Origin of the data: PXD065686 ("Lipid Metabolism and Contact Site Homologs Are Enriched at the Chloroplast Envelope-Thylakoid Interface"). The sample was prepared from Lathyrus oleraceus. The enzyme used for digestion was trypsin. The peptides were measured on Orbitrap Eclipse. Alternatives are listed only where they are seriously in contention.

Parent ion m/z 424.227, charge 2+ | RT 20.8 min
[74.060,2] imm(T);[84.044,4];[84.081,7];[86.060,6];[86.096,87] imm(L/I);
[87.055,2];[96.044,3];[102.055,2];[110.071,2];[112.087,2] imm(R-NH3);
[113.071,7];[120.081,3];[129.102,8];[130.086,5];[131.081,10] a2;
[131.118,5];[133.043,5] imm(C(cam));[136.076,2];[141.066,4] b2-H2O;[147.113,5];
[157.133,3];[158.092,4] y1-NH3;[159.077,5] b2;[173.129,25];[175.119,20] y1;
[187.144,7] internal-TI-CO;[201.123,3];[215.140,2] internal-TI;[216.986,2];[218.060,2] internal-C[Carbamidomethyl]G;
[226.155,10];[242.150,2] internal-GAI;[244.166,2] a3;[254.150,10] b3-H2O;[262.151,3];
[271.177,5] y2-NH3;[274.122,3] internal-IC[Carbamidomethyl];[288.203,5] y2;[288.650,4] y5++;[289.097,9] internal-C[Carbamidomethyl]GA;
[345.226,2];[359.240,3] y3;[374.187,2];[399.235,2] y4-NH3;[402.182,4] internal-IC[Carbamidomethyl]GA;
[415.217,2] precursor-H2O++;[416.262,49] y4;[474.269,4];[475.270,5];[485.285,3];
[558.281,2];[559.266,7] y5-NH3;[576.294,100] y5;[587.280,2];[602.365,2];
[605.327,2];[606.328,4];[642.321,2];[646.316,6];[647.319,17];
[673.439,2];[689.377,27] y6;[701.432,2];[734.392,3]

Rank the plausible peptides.
GTIC[Carbamidomethyl]GAIR
Confidence: almost certain
Not ruled out: none

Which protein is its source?
DNA-directed RNA polymerase subunit beta (rpoB, D5MAK7, Pisum sativum), residues 338 to 345; it is shared, with other genes numbering 2.

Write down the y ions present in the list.
y1, y2, y3, y4, y5 and y6.

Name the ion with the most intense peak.
The identity of the m/z 576.294 peak is y5: the last 5 residues (CGAIR), charge 1+.